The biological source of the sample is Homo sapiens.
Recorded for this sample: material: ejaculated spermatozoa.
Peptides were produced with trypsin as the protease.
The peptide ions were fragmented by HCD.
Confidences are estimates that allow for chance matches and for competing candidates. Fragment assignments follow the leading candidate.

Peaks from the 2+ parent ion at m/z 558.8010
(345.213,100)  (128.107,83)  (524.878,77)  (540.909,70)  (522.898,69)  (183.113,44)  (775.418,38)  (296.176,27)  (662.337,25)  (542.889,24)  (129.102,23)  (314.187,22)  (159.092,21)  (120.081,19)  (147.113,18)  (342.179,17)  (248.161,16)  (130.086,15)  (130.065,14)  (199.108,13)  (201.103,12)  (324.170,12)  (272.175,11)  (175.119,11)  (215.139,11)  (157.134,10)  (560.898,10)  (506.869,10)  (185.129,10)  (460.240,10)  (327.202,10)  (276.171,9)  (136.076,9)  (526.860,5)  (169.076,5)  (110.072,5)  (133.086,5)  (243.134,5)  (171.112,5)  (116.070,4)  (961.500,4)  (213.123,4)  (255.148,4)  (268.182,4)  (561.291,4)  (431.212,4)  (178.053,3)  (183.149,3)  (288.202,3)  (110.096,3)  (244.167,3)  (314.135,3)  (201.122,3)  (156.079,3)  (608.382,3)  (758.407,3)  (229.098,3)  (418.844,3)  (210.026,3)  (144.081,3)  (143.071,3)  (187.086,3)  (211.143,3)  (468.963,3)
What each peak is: y(1) +K = 147.113, y(2) +T = 248.161, y(3) +P = 345.213, y(4) +D = 460.240, y(5) +T = 561.291, y(6) +T = 662.337, y(7) +L = 775.418, y(8) +W = 961.500, b(2) +[+42.0106]-LW = 342.179, y(1)-H2O = 129.102, y(1)-NH3 = 130.086, y(3)-H2O = 327.202, b(2)-H2O = 324.170, a(1) = 128.107, a(2) = 314.187, PT-CO internal = 171.112, PT internal = 199.108, LT internal = 215.139, TDP internal = 314.135, LTTD internal = 431.212, immonium W = 159.092
Leading candidate: [+42.0106]-LWLTTDPTK
Reliability: almost certain, 99%
Cleavages seen: 8 of 8
Protein match: Dynein axonemal heavy chain 10 (DNAH10, Q8IVF4)
Order not fixed by the main ion series: none